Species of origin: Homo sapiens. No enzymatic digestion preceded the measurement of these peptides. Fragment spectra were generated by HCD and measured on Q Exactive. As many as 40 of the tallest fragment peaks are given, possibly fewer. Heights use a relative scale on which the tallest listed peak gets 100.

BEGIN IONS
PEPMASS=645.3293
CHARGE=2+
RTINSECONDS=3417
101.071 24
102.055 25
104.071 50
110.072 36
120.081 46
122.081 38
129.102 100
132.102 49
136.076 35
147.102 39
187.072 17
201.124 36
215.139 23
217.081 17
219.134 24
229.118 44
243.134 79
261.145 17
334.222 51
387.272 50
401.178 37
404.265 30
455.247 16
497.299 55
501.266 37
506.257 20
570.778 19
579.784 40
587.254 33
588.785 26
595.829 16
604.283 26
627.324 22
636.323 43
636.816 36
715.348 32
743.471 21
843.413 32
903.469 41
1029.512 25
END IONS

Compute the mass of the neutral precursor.
The expression (m/z − 1.00728) × 2 evaluates to 1288.644 Da.

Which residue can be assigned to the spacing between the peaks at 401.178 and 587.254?
Observed difference: 186.076. Matching residue: tryptophan (W). Residue mass: 186.079.

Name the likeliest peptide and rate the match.
REDWKQSVEL
Certainty: near certain
Could also be: nothing close

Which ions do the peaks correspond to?
* 132.102 = y1
* 261.145 = y2
* 401.178 = b3
* 587.254 = b4
* 715.348 = b5
* 843.413 = b6
* 1029.512 = b8
* 579.784 = b9²⁺
* 243.134 = y2-H2O
* 506.257 = b8-H2O²⁺
* 570.778 = b9-H2O²⁺
* 636.323 = prec-H2O²⁺
* 636.816 = prec-NH3²⁺
* 101.071 = immonium Q
* 102.055 = immonium E

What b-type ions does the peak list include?
b3, b4, b5, b6, b8 and b9.

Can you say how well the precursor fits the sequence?
The error is +2.2 ppm, given a calculated m/z of 645.3279.

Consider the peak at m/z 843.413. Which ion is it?
m/z 843.413 corresponds to b6, i.e. the first 6 residues (REDWKQ), charge 1+.

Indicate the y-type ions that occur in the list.
y1 and y2.